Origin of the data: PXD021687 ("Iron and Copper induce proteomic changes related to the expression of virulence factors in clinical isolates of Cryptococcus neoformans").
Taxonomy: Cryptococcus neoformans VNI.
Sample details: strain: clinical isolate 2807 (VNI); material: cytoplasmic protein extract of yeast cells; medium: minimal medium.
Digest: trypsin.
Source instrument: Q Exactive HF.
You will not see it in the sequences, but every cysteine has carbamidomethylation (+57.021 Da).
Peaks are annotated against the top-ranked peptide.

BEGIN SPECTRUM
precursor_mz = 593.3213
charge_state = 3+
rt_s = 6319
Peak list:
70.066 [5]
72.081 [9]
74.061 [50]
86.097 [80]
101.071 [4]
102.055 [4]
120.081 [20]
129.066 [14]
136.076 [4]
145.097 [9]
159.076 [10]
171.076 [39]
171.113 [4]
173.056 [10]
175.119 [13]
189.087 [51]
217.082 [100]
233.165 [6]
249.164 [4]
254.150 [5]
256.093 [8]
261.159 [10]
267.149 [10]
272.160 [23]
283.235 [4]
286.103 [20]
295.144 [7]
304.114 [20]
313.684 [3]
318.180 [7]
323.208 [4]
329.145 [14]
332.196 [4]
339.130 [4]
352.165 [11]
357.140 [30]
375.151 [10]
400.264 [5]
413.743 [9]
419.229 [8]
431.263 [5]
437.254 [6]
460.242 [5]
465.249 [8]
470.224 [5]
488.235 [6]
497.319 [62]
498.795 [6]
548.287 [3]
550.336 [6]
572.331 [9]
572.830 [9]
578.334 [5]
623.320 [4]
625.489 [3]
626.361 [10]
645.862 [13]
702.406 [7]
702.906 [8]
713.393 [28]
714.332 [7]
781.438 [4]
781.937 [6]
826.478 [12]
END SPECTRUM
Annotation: 175.119: y1 +R, 400.264: y3 +PK, 497.319: y4 +P, 249.164: y4^2, 626.361: y5 +E, 313.684: y5^2, 713.393: y6 +S, 826.478: y7 +L, 413.743: y7^2, 498.795: y9^2 +GI, 572.331: y10^2 +F, 645.862: y11^2 +F, 702.406: y12^2 +L, 781.438: y14^2 +SA, 217.082: b2 +TD, 304.114: b3 +S, 375.151: b4 +A, 488.235: b5 +L, 286.103: b3-18, 357.140: b4-18, 470.224: b5-18, 74.061: a1, 189.087: a2, 460.242: a5, 159.076: int(SA), 171.113: int(GI), 233.165: int(LF-28), 254.150: int(SAL-18), 261.159: int(LF), 267.149: int(FF-28), 272.160: int(SAL), 295.144: int(FF), 318.180: int(FGI), 323.208: int(PPK), 332.196: int(ALF), 352.165: int(FFG), 419.229: int(SALF), 431.263: int(FGIL), 465.249: int(LFFG), 70.066: immonium P, 86.097: immonium L/I, 102.055: immonium E, 120.081: immonium F, 572.830: y10^2 iso1, 702.906: y12^2 iso1, 781.937: y14^2 iso1
Rank 1: TDSALFFGILSEPPKR
How sure: 99%
Runners-up: nothing close
Modifications: none | Molecular formula: C82H128N20O24 | Explained intensity: 83% | Bond coverage: 12 of 15 | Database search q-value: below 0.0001